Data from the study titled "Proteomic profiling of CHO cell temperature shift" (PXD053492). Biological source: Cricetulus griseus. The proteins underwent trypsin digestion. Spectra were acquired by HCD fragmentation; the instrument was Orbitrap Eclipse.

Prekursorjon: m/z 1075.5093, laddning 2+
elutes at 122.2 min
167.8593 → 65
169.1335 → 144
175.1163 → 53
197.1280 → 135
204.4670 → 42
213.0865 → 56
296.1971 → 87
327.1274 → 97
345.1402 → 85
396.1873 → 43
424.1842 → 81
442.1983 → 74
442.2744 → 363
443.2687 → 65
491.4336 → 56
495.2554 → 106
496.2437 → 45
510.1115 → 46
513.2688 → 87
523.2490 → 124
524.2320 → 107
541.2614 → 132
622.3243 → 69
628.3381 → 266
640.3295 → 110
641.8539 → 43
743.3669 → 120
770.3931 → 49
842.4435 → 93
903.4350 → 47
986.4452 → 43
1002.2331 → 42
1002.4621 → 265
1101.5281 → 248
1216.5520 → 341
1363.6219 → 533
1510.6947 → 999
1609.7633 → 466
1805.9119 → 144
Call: ETNPVVFFDVC[Carbamidomethyl]VDGEPLGR
Conf.: confident, 99%
PTMs: carbamidomethylation on C11
Theoretical neutral mass: 2149.0150 Da
Precursor error: -5.1 ppm
Order not shown by the fragments: E1-N3, G14-E15, P16-G18
Ion assignments: 1510.6947 y13, 1363.6219 y12, 1609.7633 y14, 442.2744 y4, 1216.5520 y11, 628.3381 y6, 1002.4621 y9, 1101.5281 y10, 169.1335 internal PV-CO, 1805.9119 y16, 197.1280 internal PV, 541.2614 b5, 523.2490 b5-H2O, 743.3669 y7, 640.3295 b6, 524.2320 b5-NH3, 327.1274 b3-H2O, 842.4435 y8, 296.1971 internal PVV, 513.2688 a5, 345.1402 b3, 424.1842 b4-H2O, 442.1983 b4, 622.3243 b6-H2O, 213.0865 b2-H2O, 175.1163 y1, 903.4350 y16²⁺